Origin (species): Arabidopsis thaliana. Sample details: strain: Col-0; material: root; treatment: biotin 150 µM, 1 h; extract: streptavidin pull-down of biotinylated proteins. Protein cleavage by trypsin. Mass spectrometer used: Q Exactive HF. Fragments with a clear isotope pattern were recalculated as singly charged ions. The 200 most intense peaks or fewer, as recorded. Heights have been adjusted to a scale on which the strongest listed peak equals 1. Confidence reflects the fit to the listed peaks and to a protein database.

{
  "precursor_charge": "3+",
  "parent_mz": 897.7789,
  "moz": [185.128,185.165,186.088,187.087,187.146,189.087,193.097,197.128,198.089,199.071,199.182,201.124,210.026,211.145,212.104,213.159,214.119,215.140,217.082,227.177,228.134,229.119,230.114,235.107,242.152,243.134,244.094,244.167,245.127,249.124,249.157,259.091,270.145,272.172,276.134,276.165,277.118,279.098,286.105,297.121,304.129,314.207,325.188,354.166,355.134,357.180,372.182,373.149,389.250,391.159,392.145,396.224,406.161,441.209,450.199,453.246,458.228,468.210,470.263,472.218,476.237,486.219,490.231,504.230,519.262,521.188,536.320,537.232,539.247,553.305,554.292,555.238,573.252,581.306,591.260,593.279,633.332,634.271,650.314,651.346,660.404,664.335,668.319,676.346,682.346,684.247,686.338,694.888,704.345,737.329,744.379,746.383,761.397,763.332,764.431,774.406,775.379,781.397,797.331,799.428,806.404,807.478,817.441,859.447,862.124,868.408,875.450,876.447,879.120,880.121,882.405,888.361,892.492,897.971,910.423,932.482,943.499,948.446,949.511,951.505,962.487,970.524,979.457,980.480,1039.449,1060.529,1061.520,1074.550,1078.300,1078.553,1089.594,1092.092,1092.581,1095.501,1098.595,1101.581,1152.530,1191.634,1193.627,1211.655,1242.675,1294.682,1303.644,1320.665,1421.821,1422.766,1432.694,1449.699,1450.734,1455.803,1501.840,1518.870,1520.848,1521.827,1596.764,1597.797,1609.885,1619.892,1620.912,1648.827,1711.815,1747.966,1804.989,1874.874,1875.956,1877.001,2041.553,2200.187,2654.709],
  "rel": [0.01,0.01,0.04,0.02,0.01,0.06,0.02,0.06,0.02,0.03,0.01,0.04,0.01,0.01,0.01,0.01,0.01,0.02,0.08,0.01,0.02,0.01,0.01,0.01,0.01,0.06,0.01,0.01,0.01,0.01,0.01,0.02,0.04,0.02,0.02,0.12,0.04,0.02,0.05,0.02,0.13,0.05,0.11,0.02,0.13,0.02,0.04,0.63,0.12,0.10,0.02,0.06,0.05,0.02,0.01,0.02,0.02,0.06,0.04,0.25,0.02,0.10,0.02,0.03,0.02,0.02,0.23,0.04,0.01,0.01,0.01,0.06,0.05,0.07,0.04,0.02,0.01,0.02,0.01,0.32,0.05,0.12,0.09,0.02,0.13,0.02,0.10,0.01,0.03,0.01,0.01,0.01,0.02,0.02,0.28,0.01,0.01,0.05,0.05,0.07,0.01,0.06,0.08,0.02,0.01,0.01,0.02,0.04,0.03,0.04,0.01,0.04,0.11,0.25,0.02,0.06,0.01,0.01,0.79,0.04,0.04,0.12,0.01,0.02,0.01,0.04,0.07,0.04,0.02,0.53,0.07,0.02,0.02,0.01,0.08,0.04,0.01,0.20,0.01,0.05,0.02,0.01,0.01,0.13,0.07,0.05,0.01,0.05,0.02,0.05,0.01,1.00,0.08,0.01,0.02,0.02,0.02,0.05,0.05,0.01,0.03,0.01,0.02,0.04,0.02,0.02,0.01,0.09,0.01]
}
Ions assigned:
276.165 y2 +TR
389.250 y3 +L
536.320 y4 +F
651.346 y5 +D
764.431 y6 +L
892.492 y7 +Q
949.511 y8 +G
1078.553 y9 +E
1191.634 y10 +L
1320.665 y11 +E
1449.699 y12 +E
1596.764 y13 +F
1711.815 y14 +D
1874.874 y15 +Y
217.082 b2 +DT
504.230 b5 +SSL
591.260 b6 +S
704.345 b7 +L
817.441 b8 +L
980.480 b9 +Y
1095.501 b10 +D
633.332 y5-H2O
875.450 y7-NH3
932.482 y8-NH3
1060.529 y9-H2O
1061.520 y9-NH3
1303.644 y11-NH3
1432.694 y12-NH3
199.071 b2-H2O
286.105 b3-H2O
486.219 b5-H2O
573.252 b6-H2O
686.338 b7-H2O
799.428 b8-H2O
962.487 b9-H2O
189.087 a2
476.237 a5
676.346 a7
186.088 int GQ
187.146 int LT-CO
197.128 int LT-H2O
199.182 int LL-CO
201.124 int SL
215.140 int LT
227.177 int LL
229.119 int LD
242.152 int QL
243.134 int EL
249.124 int FE-CO
259.091 int EE
277.118 int FE
279.098 int YD
314.207 int LSL
392.145 int DFE
406.161 int FEE
521.188 int DFEE
539.247 int LYDF
Leading candidate: DTSSLSLLYDFEELEGQLDFLTR (confidence 99%)
Modified residues: none; Formula: C120H183N27O43; Explained intensity: 45%; Cleavages seen: 18 of 22; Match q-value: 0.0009; Neutral mass: 2690.315 Da